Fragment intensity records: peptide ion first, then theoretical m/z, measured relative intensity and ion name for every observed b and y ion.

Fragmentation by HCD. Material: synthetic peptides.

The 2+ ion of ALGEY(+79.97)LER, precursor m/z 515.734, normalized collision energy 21
(175.119 3%) <y1>
(185.128 35%) <b2>
(242.150 4%) <b3>
(304.162 2%) <y2>
(371.193 3%) <b4>
(395.163 1%) <y5++>
(417.246 2%) <y3>
(423.673 55%) <y6++>
(480.215 22%) <y7++>
(614.222 1%) <b5>
(660.275 12%) <y4>
(789.318 6%) <y5>
(846.339 100%) <y6>
(856.349 1%) <b7>

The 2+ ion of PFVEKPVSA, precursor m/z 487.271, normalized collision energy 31
(177.087 41%) <y2>
(245.128 99%) <b2>
(276.155 5%) <y3>
(344.197 24%) <b3>
(349.697 6%) <b6++>
(373.208 100%) <y4>
(399.231 15%) <b7++>
(442.747 4%) <b8++>
(473.239 19%) <b4>
(501.303 36%) <y5>
(601.334 14%) <b5>
(630.346 40%) <y6>
(698.387 6%) <b6>
(729.414 75%) <y7>
(797.456 10%) <b7>
(876.483 55%) <y8>

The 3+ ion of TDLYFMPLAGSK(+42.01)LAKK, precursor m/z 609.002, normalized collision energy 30
(147.113 4%) <y1>
(217.082 54%) <b2>
(275.208 3%) <y2>
(330.166 25%) <b3>
(346.245 3%) <y3>
(422.766 3%) <y8++>
(459.329 2%) <y4>
(493.229 3%) <b4>
(527.835 100%) <y10++>
(593.355 37%) <y11++>
(640.298 2%) <b5>
(666.889 36%) <y12++>
(716.466 3%) <y6>
(748.421 31%) <y13++>
(771.338 3%) <b6>
(773.488 22%) <y7>
(804.963 15%) <y14++>
(844.525 25%) <y8>
(862.476 4%) <y15++>
(957.609 8%) <y9>
(1054.662 62%) <y10>
(1185.702 7%) <y11>
(1332.771 3%) <y12>

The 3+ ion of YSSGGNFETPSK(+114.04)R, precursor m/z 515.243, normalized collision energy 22
(175.119 2%) <y1>
(251.103 38%) <b2>
(301.174 45%) <y4++>
(338.135 2%) <b3>
(351.698 18%) <y5++>
(395.156 1%) <b4>
(416.220 1%) <y6++>
(417.257 2%) <y2>
(452.178 1%) <b5>
(489.754 3%) <y7++>
(504.289 6%) <y3>
(546.775 2%) <y8++>
(566.221 10%) <b6>
(575.286 4%) <y9++>
(601.342 100%) <y4>
(603.797 14%) <y10++>
(647.313 95%) <y11++>
(685.305 1%) <b12++>
(690.829 55%) <y12++>
(702.389 41%) <y5>
(713.289 10%) <b7>
(831.432 11%) <y6>
(842.332 11%) <b8>
(943.379 3%) <b9>
(978.500 3%) <y7>

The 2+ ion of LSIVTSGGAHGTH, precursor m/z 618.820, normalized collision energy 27
(156.077 12%) <y1>
(201.123 14%) <b2>
(314.207 31%) <b3>
(412.686 11%) <y9++>
(413.276 17%) <b4>
(462.220 11%) <y10++>
(518.762 26%) <y11++>
(562.278 23%) <y12++>
(636.285 34%) <y7>
(723.317 54%) <y8>
(824.365 100%) <y9>
(923.433 48%) <y10>

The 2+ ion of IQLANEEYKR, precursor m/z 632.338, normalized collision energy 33
(175.119 15%) <y1>
(242.150 84%) <b2>
(303.214 4%) <y2>
(355.234 16%) <b3>
(419.706 4%) <y6++>
(426.271 2%) <b4>
(455.225 4%) <y7++>
(466.277 8%) <y3>
(511.767 17%) <y8++>
(575.796 13%) <y9++>
(595.320 10%) <y4>
(724.362 10%) <y5>
(838.405 30%) <y6>
(909.442 60%) <y7>
(1022.527 100%) <y8>
(1150.585 6%) <y9>

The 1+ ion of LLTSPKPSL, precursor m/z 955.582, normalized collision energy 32
(227.175 14%) <b2>
(316.187 100%) <y3>
(328.223 7%) <b3>
(415.255 11%) <b4>
(444.282 16%) <y4>
(541.334 83%) <y5>
(628.366 21%) <y6>
(640.403 24%) <b6>
(729.414 19%) <y7>
(737.456 9%) <b7>
(842.498 14%) <y8>

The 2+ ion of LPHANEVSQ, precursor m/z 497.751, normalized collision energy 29
(147.076 100%) <y1>
(211.144 3%) <b2>
(234.108 99%) <y2>
(331.666 2%) <b6++>
(333.177 3%) <y3>
(348.203 6%) <b3>
(381.201 5%) <b7++>
(419.240 7%) <b4>
(424.717 6%) <b8++>
(533.283 4%) <b5>
(662.326 31%) <b6>
(761.394 61%) <b7>
(848.426 26%) <b8>

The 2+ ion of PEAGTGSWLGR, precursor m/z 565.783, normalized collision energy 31
(175.119 3%) <y1>
(227.103 54%) <b2>
(232.140 6%) <y2>
(298.140 18%) <b3>
(345.224 4%) <y3>
(355.161 3%) <b4>
(456.209 2%) <b5>
(531.304 5%) <y4>
(618.336 6%) <y5>
(675.357 23%) <y6>
(776.405 13%) <y7>
(833.426 39%) <y8>
(904.464 100%) <y9>
(1033.506 38%) <y10>

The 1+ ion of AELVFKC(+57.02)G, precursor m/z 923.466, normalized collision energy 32
(201.087 44%) <b2>
(236.070 26%) <y2>
(314.171 100%) <b3>
(364.165 46%) <y3>
(413.239 37%) <b4>
(511.233 36%) <y4>
(560.308 12%) <b5>
(610.302 7%) <y5>
(723.386 5%) <y6>
(848.433 18%) <b7>

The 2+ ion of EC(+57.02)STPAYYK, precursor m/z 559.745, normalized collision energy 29
(147.113 10%) <y1>
(290.081 10%) <b2>
(310.176 19%) <y2>
(321.168 8%) <y5++>
(371.692 1%) <y6++>
(473.239 14%) <y3>
(495.223 10%) <y8++>
(544.277 7%) <y4>
(641.329 100%) <y5>
(742.377 17%) <y6>
(829.409 54%) <y7>
(989.440 2%) <y8>